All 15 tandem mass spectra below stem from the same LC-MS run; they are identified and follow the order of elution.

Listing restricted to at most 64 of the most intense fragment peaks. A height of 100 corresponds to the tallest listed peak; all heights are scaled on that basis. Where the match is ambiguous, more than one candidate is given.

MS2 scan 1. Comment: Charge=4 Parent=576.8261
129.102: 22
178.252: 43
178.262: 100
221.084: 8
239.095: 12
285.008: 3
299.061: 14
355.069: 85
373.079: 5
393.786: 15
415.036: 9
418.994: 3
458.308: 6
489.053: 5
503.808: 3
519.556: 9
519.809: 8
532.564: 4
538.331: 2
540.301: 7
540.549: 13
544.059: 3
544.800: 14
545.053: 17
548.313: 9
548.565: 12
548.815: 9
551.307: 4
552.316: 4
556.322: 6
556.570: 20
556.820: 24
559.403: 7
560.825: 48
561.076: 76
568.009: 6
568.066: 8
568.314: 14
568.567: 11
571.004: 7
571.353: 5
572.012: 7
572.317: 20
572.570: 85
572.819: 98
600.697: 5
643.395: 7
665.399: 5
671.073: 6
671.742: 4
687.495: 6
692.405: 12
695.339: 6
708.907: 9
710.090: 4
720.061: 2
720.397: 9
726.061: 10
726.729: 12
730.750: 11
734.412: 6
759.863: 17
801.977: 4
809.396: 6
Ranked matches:
1. NDM[Oxidation]KVRKSSTPEEVKKRKK (confidence 99%)
Mods: oxidation on M3
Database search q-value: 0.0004
Protein's organism: Homo sapiens
Peak labels: 129.102 = y1-H2O, 393.786 = y6++, 458.308 = y7++, 519.556 = y17++++, 519.809 = y17++++ iso1, 548.313 = y18++++, 548.565 = y18++++ iso1, 548.815 = y18++++ iso2, 559.403 = y4, 560.825 = parent-CH4SO++++, 561.076 = parent-CH4SO++++ iso1, 571.353 = y9++, 572.317 = parent-H2O++++, 572.570 = parent-NH3++++, 572.819 = parent-NH3++++ iso1, 600.697 = y15+++, 643.395 = y16+++, 665.399 = y11++, 687.495 = y5, 692.405 = y17+++, 695.339 = b12++, 708.907 = y12++, 720.061 = b18+++, 730.750 = y18+++, 759.863 = b13++, 809.396 = b14++

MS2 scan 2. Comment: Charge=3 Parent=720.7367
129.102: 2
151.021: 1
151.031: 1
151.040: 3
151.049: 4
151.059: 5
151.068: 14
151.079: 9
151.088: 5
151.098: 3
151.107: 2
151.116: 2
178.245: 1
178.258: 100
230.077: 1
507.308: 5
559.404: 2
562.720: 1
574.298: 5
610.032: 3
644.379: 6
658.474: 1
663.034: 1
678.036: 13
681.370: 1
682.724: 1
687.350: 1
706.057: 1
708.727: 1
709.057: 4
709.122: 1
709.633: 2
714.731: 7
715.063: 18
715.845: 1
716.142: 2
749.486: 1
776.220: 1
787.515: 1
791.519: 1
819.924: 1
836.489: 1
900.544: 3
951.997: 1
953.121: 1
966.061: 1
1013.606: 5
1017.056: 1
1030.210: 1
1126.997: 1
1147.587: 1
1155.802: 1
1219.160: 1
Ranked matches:
1. NDMKVRKSSTPEEVKKRK (confidence 90%)
Mods: none
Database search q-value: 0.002
Protein's organism: Homo sapiens
Peak labels: 129.102 = y1-H2O, 230.077 = b2, 507.308 = y8++, 559.404 = y4, 574.298 = b10++, 644.379 = y16+++, 658.474 = y5, 682.724 = y17+++, 687.350 = b12++, 714.731 = parent-H2O+++, 715.063 = parent-NH3+++, 787.515 = y6, 836.489 = y14++, 900.544 = y15++, 966.061 = y16++, 1013.606 = y8, 1147.587 = b10

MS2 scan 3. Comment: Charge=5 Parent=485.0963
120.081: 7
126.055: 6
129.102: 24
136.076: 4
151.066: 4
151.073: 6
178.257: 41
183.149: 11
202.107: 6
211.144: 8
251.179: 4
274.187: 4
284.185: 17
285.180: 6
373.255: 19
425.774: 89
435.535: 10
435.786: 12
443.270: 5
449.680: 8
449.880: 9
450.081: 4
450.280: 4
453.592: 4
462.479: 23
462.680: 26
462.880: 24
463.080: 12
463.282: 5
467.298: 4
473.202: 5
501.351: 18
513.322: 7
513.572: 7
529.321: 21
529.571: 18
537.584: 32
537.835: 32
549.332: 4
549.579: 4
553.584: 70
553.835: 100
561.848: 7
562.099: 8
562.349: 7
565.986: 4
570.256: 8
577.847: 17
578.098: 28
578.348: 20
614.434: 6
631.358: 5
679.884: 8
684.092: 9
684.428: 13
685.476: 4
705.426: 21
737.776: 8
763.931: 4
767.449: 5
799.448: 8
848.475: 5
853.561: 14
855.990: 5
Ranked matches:
1. IPPPYDKKKRM[Oxidation]VVPAALKVVR (confidence 90%)
Mods: oxidation on M11
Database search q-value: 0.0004
Peak labels: 136.076 = imm Y, 183.149 = a2, 211.144 = b2, 251.179 = y4++, 274.187 = y2, 373.255 = y3, 462.479 = y20^5, 462.680 = y20^5 iso1, 462.880 = y20^5 iso2, 463.080 = y20^5 iso3, 501.351 = y4, 614.434 = y5, 685.476 = y6, 705.426 = y18+++, 737.776 = y19+++, 853.561 = y8

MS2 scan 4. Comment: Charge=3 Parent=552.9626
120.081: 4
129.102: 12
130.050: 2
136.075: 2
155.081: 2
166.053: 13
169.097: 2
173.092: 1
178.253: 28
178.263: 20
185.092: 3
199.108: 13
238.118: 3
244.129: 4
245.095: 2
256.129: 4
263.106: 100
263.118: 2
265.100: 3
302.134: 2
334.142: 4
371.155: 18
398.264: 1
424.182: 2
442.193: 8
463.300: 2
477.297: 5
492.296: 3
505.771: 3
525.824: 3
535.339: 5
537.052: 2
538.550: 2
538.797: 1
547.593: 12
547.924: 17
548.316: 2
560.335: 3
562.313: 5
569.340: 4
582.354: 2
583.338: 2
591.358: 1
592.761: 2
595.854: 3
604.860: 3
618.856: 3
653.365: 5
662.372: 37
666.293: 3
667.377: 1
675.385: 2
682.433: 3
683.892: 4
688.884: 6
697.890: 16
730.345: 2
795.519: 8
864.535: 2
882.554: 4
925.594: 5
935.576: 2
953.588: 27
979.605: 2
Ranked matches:
1. GGAKRVIISAPSADAPM[Oxidation] (confidence 99%)
Mods: oxidation on M17
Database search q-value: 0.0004
Protein's organism: Homo sapiens
Peak labels: 166.053 = y1, 169.097 = AP internal, 185.092 = PS internal, 199.108 = y2-CH4SO, 238.118 = SAP-H2O internal, 245.095 = y2-H2O, 256.129 = SAP internal, 263.106 = y2, 334.142 = y3, 371.155 = PSAD internal, 398.264 = b8++, 442.193 = PSADA internal, 477.297 = b10++, 525.824 = b11++, 560.335 = b12-H2O++, 569.340 = b12++, 595.854 = b13-H2O++, 604.860 = b13++, 653.365 = b14-H2O++, 662.372 = b14++, 682.433 = b7, 688.884 = b15-H2O++, 697.890 = b15++, 795.519 = b8, 864.535 = b9-H2O, 882.554 = b9, 925.594 = a10, 935.576 = b10-H2O, 953.588 = b10

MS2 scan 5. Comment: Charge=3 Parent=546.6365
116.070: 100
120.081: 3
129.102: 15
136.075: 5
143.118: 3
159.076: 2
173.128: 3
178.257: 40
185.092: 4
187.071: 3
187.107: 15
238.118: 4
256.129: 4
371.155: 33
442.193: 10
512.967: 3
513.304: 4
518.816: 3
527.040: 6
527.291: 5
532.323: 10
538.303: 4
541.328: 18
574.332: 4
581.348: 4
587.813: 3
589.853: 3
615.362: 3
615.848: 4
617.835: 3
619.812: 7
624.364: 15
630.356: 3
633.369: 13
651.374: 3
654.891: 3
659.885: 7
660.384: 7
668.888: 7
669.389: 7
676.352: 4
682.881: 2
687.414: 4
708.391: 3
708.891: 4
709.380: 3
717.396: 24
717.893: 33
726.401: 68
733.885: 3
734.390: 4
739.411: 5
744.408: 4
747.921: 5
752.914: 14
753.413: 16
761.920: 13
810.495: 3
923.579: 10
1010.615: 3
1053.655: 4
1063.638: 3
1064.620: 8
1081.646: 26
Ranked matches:
1. QGGAKRVIISAPSADAP (confidence 99%)
Mods: none
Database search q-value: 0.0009
Protein's organism: Homo sapiens
Peak labels: 116.070 = y1, 159.076 = SA internal, 185.092 = PS internal, 187.071 = AD internal, 187.107 = y2, 238.118 = SAP-H2O internal, 256.129 = SAP internal, 371.155 = PSAD internal, 442.193 = y5-H2O, 532.323 = b11-H2O++, 541.328 = b11++, 589.853 = b12++, 624.364 = b13-H2O++, 633.369 = b13++, 659.885 = b14-H2O++, 660.384 = b14-H2O++ iso1, 668.888 = b14++, 669.389 = b14++ iso1, 717.396 = b15-H2O++, 717.893 = b15-NH3++, 726.401 = b15++, 752.914 = b16-H2O++, 753.413 = b16-NH3++, 761.920 = b16++, 810.495 = b8, 923.579 = b9, 1010.615 = b10, 1053.655 = a11, 1063.638 = b11-H2O, 1064.620 = b11-NH3, 1081.646 = b11

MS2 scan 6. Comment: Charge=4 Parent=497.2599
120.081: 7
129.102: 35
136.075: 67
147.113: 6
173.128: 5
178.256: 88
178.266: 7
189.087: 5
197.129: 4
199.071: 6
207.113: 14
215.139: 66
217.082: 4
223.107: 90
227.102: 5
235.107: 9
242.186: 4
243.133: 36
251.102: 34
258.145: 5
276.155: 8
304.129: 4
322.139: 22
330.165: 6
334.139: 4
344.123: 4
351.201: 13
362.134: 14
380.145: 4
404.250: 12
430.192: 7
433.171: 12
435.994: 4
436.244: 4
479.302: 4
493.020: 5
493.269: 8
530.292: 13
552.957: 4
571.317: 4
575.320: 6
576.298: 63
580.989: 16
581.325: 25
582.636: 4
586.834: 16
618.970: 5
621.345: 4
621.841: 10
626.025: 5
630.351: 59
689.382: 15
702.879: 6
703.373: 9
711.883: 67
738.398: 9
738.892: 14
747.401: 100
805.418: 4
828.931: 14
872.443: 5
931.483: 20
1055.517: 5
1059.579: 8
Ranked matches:
1. LESYAYSLKNQIGDKEK (confidence 99%)
Mods: none
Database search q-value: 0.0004
Protein's organism: Homo sapiens
Peak labels: 129.102 = y1-H2O, 136.075 = imm Y, 147.113 = y1, 189.087 = ES-CO internal, 199.071 = ES-H2O internal, 207.113 = YA-CO internal, 215.139 = a2, 217.082 = ES internal, 223.107 = SY-CO internal, 235.107 = YA internal, 242.186 = LK internal, 243.133 = b2, 251.102 = SY internal, 258.145 = y2-H2O, 276.155 = y2, 304.129 = SYA-H2O internal, 322.139 = SYA internal, 330.165 = b3, 362.134 = ESY-H2O internal, 380.145 = ESY internal, 404.250 = y3, 430.192 = GDKE internal, 530.292 = y9++, 552.957 = y14+++, 576.298 = y5, 586.834 = y10++, 621.345 = y11-H2O++, 621.841 = y11-NH3++, 630.351 = y11++, 689.382 = y6, 702.879 = y12-H2O++, 703.373 = y12-NH3++, 711.883 = y12++, 738.398 = y13-H2O++, 738.892 = y13-NH3++, 747.401 = y13++, 828.931 = y14++, 872.443 = y15++, 931.483 = y8, 1059.579 = y9

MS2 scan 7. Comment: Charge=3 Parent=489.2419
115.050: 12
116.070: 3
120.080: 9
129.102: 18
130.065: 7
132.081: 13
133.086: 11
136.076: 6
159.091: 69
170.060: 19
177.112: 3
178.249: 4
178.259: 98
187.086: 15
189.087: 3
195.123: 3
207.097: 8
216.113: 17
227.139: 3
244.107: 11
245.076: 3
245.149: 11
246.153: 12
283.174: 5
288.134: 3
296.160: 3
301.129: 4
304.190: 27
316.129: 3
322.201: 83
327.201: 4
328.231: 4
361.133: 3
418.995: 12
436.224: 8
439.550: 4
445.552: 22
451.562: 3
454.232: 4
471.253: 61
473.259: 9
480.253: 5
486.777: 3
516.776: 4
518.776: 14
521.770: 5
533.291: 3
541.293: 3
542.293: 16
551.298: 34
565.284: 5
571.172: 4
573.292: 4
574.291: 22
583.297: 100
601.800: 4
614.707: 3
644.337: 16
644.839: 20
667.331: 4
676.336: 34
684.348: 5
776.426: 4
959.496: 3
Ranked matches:
1. GGWEM[Oxidation]IRKIGDTS (confidence 90%)
Mods: oxidation on M5
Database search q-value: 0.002
Protein's organism: Homo sapiens
Peak labels: 115.050 = b2, 159.091 = imm W, 189.087 = y2-H2O, 207.097 = y2, 301.129 = b3, 361.133 = y4-H2O, 486.777 = y9-CH4SO++, 518.776 = y9++, 551.298 = y10-CH4SO++, 574.291 = y10-H2O++, 583.297 = y10++, 644.337 = y11-CH4SO++, 644.839 = y11-CH4SO++ iso1, 667.331 = y11-H2O++, 676.336 = y11++, 776.426 = y7

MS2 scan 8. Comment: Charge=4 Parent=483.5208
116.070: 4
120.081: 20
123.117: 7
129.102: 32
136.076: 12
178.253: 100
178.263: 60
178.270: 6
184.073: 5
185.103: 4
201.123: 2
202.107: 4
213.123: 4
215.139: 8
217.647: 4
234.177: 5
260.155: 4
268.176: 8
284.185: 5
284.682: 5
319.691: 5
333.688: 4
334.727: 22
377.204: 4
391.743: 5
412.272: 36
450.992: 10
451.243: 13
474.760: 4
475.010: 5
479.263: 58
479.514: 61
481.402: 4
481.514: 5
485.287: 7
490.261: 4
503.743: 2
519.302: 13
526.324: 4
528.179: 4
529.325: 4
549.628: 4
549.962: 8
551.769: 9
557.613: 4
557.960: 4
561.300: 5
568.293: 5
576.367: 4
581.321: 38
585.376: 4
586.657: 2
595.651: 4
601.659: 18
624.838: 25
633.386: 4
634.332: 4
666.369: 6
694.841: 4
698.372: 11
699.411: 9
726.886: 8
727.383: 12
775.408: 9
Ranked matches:
1. KRPPGFSPFRSSRIGEI (confidence 90%)
Mods: none
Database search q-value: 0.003
Protein's organism: Homo sapiens
Peak labels: 120.081 = imm F, 260.155 = b5-NH3++, 268.176 = b2-NH3, 333.688 = b6-NH3++, 377.204 = b7-NH3++, 479.263 = parent-NH3++++, 479.514 = parent-NH3++++ iso1, 519.302 = b5-NH3, 549.628 = y15+++, 549.962 = y15+++ iso1, 581.321 = y10++, 601.659 = y16+++, 624.838 = y11++, 666.369 = b6-NH3, 698.372 = y12++, 726.886 = y13++, 727.383 = y13++ iso1, 775.408 = y14++

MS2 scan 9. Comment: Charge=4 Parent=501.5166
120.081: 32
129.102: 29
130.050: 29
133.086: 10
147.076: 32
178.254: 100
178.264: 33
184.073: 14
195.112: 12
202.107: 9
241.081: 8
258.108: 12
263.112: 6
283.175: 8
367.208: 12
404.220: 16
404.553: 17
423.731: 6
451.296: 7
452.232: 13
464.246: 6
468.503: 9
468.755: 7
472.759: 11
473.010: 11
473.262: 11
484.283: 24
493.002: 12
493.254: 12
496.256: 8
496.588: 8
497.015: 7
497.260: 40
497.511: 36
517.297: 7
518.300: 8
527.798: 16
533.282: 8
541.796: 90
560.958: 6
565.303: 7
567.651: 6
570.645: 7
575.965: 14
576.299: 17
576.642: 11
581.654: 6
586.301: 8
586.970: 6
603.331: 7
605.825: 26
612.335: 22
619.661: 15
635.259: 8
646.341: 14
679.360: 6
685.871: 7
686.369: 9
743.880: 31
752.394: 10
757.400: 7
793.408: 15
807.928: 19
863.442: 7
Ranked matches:
1. DTRGIFRVHQFEKIEQ (confidence 99%)
Mods: none
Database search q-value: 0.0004
Protein's organism: Homo sapiens
Peak labels: 120.081 = imm F, 130.050 = y1-NH3, 147.076 = y1, 258.108 = y2-H2O, 404.220 = b10+++, 404.553 = b10+++ iso1, 423.731 = b7++, 452.232 = y7-H2O++, 472.759 = y15++++, 473.010 = y15++++ iso1, 473.262 = b8++, 496.256 = b12+++, 496.588 = b12+++ iso1, 497.015 = parent-H2O++++, 497.260 = parent-NH3++++, 497.511 = parent-NH3++++ iso1, 517.297 = y4, 518.300 = FEKI internal, 533.282 = b9-NH3++, 541.796 = b9++, 605.825 = b10++, 619.661 = b15+++, 646.341 = y5, 679.360 = b11++, 743.880 = b12++, 793.408 = y6, 807.928 = b13++

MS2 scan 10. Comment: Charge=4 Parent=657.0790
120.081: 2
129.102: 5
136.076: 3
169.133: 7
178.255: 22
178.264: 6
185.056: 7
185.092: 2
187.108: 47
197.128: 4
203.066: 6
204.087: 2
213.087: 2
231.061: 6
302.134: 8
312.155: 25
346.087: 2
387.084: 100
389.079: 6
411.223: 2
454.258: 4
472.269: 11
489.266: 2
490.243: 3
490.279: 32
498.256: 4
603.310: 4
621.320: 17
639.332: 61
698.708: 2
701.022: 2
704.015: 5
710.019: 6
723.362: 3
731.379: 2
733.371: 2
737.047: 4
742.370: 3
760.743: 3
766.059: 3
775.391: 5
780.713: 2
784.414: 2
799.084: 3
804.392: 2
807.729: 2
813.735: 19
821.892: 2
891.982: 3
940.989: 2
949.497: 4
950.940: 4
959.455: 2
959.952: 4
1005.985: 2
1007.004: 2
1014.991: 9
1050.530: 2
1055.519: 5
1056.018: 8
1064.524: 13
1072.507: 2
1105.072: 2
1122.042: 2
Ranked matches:
1. DDDGTGQKQIWRIEGSNKVPVDPA (confidence 90%)
Mods: none
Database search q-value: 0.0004
Protein's organism: Homo sapiens
Peak labels: 187.108 = y2, 203.066 = a2, 231.061 = b2, 302.134 = y3, 312.155 = PVD internal, 346.087 = b3, 411.223 = VPVD internal, 498.256 = y5, 710.019 = b19+++, 742.370 = b20+++, 760.743 = y21+++, 775.391 = b21+++, 784.414 = y14++, 799.084 = y22+++, 813.735 = b22+++, 821.892 = b14++, 950.940 = b17++, 1005.985 = b18-H2O++, 1014.991 = b18++, 1055.519 = b19-H2O++, 1056.018 = b19-NH3++, 1064.524 = b19++

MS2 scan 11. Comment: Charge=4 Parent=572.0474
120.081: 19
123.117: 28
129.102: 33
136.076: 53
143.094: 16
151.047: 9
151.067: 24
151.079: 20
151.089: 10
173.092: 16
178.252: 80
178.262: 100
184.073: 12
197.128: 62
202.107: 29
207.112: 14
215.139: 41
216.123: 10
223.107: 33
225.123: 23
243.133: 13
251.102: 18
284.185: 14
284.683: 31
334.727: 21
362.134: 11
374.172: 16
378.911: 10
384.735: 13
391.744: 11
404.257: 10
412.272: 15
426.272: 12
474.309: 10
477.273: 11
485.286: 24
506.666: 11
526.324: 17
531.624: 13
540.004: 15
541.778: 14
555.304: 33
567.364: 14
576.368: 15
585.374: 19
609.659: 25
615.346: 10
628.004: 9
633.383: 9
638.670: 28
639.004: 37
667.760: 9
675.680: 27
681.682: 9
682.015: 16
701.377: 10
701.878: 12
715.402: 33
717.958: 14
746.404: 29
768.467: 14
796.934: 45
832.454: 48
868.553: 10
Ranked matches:
1. ELESYAYSLKNQIGDKEKLG (confidence 90%)
Mods: none
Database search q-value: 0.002
Protein's organism: Homo sapiens
Peak labels: 136.076 = imm Y, 215.139 = a2, 225.123 = b2-H2O, 243.133 = b2, 477.273 = y13+++, 531.624 = y14+++, 555.304 = y15+++, 609.659 = y16+++, 615.346 = y11++, 638.670 = y17+++, 639.004 = y17+++ iso1, 681.682 = y18+++, 682.015 = y18+++ iso1, 715.402 = y13++, 746.404 = y7, 796.934 = y14++, 832.454 = y15++

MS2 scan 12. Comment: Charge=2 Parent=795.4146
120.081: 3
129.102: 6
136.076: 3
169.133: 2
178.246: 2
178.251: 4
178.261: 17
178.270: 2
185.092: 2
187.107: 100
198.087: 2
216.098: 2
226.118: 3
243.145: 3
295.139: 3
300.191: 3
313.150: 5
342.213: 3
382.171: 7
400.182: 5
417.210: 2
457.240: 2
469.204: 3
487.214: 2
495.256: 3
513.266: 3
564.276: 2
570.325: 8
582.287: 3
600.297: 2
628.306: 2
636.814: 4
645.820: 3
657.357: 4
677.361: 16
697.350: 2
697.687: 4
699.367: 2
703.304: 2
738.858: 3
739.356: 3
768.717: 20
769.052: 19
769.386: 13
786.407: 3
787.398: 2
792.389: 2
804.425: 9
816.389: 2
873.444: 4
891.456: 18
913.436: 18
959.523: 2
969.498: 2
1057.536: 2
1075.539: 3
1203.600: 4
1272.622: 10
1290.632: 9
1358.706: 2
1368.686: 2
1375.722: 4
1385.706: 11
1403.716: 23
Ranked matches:
1. NKVDLSFSPSQSLPA (confidence 99%)
Mods: none
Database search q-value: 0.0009
Protein's organism: Homo sapiens
Peak labels: 120.081 = imm F, 185.092 = SP internal, 187.107 = y2, 198.087 = SQ-H2O internal, 216.098 = SQ internal, 226.118 = b2-NH3, 243.145 = b2, 295.139 = PSQ-H2O internal, 300.191 = y3, 313.150 = PSQ internal, 342.213 = b3, 400.182 = SPSQ internal, 457.240 = b4, 513.266 = PSQSL internal, 570.325 = b5, 636.814 = b12-H2O++, 645.820 = b12++, 657.357 = b6, 699.367 = y7, 787.398 = b7-NH3, 804.425 = b7, 873.444 = b8-H2O, 891.456 = b8, 1057.536 = b10-H2O, 1075.539 = b10, 1203.600 = b11, 1272.622 = b12-H2O, 1290.632 = b12, 1375.722 = a13, 1385.706 = b13-H2O, 1403.716 = b13

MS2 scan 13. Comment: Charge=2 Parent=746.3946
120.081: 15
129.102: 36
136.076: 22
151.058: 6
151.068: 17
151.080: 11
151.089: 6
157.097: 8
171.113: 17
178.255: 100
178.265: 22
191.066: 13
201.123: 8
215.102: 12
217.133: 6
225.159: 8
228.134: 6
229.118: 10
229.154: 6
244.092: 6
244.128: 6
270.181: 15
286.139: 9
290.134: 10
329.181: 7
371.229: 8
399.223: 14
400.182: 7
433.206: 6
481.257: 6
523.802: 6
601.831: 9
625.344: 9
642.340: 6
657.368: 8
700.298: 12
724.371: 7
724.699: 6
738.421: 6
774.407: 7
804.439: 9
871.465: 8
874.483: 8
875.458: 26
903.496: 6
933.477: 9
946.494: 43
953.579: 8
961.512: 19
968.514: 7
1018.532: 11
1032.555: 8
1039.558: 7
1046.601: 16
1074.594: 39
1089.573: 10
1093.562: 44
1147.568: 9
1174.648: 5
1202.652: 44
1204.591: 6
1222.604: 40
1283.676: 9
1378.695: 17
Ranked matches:
1. IGVEFATRSIQVDG (confidence 99%)
Mods: none
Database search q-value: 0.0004
Peak labels: 120.081 = imm F, 129.102 = GV-CO internal, 157.097 = GV internal, 171.113 = b2, 191.066 = y2, 201.123 = SI internal, 215.102 = VD internal, 228.134 = QV internal, 229.118 = VE internal, 270.181 = b3, 286.139 = GVE internal, 290.134 = y3, 329.181 = SIQ internal, 371.229 = a4, 399.223 = b4, 400.182 = y4-H2O, 433.206 = GVEF internal, 481.257 = b9++, 601.831 = b11++, 774.407 = y7, 874.483 = b8, 875.458 = y8, 946.494 = y9, 961.512 = b9, 1046.601 = a10, 1074.594 = b10, 1093.562 = y10, 1174.648 = a11, 1202.652 = b11, 1204.591 = y11-H2O, 1222.604 = y11, 1378.695 = y13

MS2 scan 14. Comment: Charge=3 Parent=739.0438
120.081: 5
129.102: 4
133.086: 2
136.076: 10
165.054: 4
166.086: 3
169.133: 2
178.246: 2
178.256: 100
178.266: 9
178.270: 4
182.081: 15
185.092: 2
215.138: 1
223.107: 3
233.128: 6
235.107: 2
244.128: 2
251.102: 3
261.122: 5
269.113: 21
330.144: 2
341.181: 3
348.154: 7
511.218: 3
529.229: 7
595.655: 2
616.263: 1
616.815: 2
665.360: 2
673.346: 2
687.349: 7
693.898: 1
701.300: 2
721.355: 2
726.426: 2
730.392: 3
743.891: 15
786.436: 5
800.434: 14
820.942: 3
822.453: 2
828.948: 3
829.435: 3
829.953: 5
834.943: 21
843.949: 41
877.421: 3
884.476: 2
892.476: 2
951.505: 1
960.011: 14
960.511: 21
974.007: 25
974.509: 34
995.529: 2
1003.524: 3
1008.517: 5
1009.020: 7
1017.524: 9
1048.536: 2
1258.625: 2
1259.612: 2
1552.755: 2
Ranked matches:
1. ANDSGPRRYTIAALLSPYSY (confidence 90%)
Mods: none
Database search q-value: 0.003
Protein's organism: Homo sapiens
Peak labels: 136.076 = imm Y, 182.081 = y1, 185.092 = SP internal, 215.138 = TI internal, 233.128 = PY-CO internal, 251.102 = y2-H2O, 261.122 = PY internal, 269.113 = y2, 330.144 = SPY-H2O internal, 348.154 = SPY internal, 511.218 = y4-H2O, 529.229 = y4, 616.263 = y5, 687.349 = b13++, 743.891 = b14++, 800.434 = b15++, 828.948 = y14-NH3++, 834.943 = b16-H2O++, 843.949 = b16++, 892.476 = b17++, 974.007 = b18++, 974.509 = b18++ iso1, 1008.517 = b19-H2O++, 1009.020 = b19-H2O++ iso1, 1017.524 = b19++

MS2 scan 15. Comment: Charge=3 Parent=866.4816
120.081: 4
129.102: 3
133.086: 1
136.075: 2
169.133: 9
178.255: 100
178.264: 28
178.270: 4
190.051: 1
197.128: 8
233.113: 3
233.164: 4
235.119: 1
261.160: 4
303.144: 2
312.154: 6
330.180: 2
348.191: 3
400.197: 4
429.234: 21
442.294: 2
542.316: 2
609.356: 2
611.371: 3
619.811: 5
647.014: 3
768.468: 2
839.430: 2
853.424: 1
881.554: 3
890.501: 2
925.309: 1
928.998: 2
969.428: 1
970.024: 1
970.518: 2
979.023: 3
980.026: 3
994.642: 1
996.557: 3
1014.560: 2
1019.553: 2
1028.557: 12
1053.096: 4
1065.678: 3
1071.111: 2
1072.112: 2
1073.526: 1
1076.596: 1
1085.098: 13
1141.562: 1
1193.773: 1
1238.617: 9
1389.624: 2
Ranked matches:
1. [Acetyl]-ASKRALVILAKGAEEM[Oxidation]ETVIPVDV (confidence 85%)
Mods: acetylation on the N-terminus and oxidation on M16
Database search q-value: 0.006
Protein's organism: Homo sapiens
Peak labels: 233.113 = y2, 312.154 = b3-NH3, 429.234 = y4, 542.316 = y5, 768.468 = b7, 881.554 = b8, 970.024 = b18-H2O++, 970.518 = b18-NH3++, 979.023 = b18++, 994.642 = b9, 1019.553 = b19-H2O++, 1028.557 = b19++, 1065.678 = b10, 1085.098 = b20++, 1193.773 = b11
Likely co-fragmented peptide: FLSFPTTKTYFPHF, 2+, precursor 866.94. Ions: 261.160 = b2, 303.144 = y2, 348.191 = b3, 400.197 = y3, 1141.562 = y9, 1238.617 = y10

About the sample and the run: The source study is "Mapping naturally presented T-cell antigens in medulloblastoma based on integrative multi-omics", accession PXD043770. Species of origin: Homo sapiens. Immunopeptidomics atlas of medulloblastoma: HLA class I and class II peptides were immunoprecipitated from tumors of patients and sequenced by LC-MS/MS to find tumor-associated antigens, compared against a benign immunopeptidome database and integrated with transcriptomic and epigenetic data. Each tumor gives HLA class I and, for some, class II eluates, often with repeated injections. Recorded for this sample: material: brain tumor tissue; clinical group: medulloblastoma; extract: HLA class II immunoprecipitation (Tü39 and L243). The workflow contained no protease digestion step. Spectra were recorded on Orbitrap Fusion Lumos using HCD fragmentation.